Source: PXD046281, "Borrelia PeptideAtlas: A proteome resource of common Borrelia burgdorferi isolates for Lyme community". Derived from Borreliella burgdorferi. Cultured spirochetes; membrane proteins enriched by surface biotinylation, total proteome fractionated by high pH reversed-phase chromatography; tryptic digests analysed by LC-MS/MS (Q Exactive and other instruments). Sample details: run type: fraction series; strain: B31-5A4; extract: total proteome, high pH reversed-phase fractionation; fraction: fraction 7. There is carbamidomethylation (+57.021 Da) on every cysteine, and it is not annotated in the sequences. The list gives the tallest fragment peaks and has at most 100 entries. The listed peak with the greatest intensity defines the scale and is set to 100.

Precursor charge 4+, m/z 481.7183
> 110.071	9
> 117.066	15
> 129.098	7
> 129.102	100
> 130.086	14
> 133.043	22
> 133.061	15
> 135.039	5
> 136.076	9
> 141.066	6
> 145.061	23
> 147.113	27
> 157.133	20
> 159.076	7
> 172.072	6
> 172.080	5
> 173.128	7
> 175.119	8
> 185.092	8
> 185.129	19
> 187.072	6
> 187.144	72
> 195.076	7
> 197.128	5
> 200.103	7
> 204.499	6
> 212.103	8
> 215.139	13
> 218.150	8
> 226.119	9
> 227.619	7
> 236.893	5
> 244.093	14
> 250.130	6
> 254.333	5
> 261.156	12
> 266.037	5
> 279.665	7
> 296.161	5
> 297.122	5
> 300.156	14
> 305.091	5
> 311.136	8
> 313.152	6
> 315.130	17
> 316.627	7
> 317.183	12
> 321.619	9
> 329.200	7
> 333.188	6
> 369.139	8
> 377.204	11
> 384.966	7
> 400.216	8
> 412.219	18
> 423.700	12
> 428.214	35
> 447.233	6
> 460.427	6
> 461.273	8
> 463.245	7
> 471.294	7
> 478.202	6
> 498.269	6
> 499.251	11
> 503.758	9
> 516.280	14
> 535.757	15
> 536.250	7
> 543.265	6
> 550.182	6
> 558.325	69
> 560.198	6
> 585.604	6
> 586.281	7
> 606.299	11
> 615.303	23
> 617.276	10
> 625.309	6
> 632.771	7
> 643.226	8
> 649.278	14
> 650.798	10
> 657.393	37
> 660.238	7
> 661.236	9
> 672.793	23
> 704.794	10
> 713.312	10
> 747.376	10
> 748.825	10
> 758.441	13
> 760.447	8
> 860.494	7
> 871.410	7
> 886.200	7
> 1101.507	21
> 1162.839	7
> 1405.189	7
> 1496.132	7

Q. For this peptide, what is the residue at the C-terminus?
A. K, lysine.

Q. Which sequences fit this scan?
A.
#1 IADQAQYNQM[Oxidation]HM[Oxidation]LSNK (0.90)

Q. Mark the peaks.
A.
110.071 immonium H
129.102 y1-H2O+
130.086 y1-NH3+
136.076 immonium Y
147.113 y1+
157.133 a2+
185.129 b2+
261.156 y2+
300.156 b3+
400.216 a4+
428.214 b4+
461.273 y4+
499.251 b5+
713.312 y11++

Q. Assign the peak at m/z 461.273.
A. Peak m/z 461.273 -> y4+: the last 4 residues (LSNK), charge 1+.

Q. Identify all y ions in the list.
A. y1, y2, y4 and y11.